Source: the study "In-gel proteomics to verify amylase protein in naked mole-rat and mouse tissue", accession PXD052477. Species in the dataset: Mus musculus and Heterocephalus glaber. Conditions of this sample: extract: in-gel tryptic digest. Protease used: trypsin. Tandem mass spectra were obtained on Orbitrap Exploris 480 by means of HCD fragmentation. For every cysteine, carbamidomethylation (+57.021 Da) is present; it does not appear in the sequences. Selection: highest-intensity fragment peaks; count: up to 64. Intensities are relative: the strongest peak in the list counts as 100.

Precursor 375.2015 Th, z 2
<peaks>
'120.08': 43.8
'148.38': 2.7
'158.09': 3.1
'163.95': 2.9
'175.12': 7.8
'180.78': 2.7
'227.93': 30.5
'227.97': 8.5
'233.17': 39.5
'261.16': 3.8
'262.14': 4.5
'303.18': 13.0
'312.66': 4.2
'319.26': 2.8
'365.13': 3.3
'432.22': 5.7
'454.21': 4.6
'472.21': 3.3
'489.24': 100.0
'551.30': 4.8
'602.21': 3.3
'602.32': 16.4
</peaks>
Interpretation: FIGEGAR (0.99)
Formula: C33H52N10O10
Calculated monoisotopic mass: 748.3868 Da
Intensity explained: 76%
Cleavages seen: 5 of 6
Measured neutral mass: 748.388 Da
Residues whose order the peaks leave open: G5-A6
Peak annotations: 489.24: y5 | 120.08: Imm-F | 233.17: a2 | 602.32: y6 | 303.18: y3 | 175.12: y1 | 432.22: y4 | 261.16: b2 | 472.21: y5-NH3 | 158.09: y1-NH3